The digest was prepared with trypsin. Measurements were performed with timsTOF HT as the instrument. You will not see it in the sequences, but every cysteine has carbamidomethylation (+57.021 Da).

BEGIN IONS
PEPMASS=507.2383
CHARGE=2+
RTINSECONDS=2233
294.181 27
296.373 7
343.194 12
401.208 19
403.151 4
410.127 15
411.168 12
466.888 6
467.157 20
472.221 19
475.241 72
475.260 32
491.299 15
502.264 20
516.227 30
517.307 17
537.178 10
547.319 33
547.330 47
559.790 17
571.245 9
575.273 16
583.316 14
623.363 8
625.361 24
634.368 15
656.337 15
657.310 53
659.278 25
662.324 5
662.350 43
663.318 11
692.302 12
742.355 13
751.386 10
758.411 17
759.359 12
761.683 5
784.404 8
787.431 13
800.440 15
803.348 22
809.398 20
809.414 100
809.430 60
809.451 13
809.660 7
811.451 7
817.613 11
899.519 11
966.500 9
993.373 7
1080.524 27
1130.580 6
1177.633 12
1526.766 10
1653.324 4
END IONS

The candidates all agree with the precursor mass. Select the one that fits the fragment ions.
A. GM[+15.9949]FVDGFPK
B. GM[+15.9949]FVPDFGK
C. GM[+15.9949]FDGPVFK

GM[+15.9949]FDGPVFK, option C. The b and y ion matches total 2 for A, 2 for B and 5 for C.

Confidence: 0.95
Peak labels: 294.181 = y2+, 547.319 = y5+, 662.350 = y6+, 809.414 = y7+, 467.157 = b4+, 475.241 = precursor-CH4SO++